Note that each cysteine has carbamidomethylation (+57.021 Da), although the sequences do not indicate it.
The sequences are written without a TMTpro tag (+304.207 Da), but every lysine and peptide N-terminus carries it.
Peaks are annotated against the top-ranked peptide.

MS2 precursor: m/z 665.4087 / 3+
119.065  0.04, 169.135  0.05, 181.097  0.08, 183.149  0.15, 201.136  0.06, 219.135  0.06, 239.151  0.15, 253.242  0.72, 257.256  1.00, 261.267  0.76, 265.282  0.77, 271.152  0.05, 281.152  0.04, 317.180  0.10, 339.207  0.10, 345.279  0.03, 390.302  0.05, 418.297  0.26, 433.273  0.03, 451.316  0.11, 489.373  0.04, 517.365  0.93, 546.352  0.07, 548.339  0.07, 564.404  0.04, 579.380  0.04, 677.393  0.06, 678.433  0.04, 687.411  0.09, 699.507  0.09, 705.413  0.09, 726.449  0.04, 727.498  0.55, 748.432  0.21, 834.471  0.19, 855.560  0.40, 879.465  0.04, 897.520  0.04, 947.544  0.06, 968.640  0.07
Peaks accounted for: 451.316 = y1 +K, 564.404 = y2 +I, 418.297 = b1 +L, 705.413 = b3 +WT, 834.471 = b4 +E, 947.544 = b5 +I, 687.411 = b3-H2O, 390.302 = a1
Hits:
#1 LWTEIPTAITIK, probability 0.90
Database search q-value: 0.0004 | Stretches of unproven order: W2-T3, P6-T10

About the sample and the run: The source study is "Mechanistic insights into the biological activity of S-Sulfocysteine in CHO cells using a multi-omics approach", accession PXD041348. The sample comes from Cricetulus griseus. Sample conditions: run type: fraction series; strain: CHO-K1 GS; material: cells; extract: tryptic peptides, high pH reversed-phase fraction; fraction: fraction 4. Proteolytic enzyme: trypsin. Acquired on timsTOF Pro.